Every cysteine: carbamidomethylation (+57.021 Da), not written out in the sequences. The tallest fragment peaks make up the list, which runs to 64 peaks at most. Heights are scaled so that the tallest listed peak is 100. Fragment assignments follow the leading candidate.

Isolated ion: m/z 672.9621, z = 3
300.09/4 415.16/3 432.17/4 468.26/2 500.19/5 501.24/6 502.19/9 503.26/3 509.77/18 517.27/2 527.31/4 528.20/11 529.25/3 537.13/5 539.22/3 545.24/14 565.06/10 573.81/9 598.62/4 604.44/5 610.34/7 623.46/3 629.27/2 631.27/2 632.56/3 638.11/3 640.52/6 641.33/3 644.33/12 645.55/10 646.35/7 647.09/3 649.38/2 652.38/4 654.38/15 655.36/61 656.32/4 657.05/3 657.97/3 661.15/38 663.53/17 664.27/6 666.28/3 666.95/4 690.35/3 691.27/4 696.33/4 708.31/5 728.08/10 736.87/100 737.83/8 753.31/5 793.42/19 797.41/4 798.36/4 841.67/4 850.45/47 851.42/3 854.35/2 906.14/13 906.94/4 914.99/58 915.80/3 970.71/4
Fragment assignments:
b_3-18 300.09
b_4 432.17
y_8^2 509.77
b_5-17 528.20
b_5-17 13C 529.25
y_4 537.13
b_5 545.24
y_9^2 573.81
y_15^3 644.33
y_10^2 655.36
y_5 666.28
b_6-18 690.35
b_6 708.31
y_11-18^2 728.08
y_11^2 736.87
y_6 753.31
y_12^2 793.42
y_13^2 850.45
y_14-18^2 906.14
y_14^2 914.99
Sequence: STENLYYQHQSENTM[Oxidation]R [very high]
Mods: oxidation on M15
Molecular formula: C83H125N25O32S
Error: +0.1 ppm
Matched intensity: 62%
Observed mass: 2015.864 Da

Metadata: Synthetic tryptic peptides representing human proteins were made in pools of about 1,000 peptides and measured by LC-MS/MS. Runs differ by peptide pool and by fragmentation method (HCD, CID, ETD, EThCD), to build a spectral library for deep-learning spectrum prediction. Conditions of this sample: run type: standard; material: synthetic tryptic peptide pool. Spectra were recorded on Orbitrap Fusion ETD using CID fragmentation. MS2 resolution: low (0.5 m/z tolerance). Origin: chemical peptide synthesis.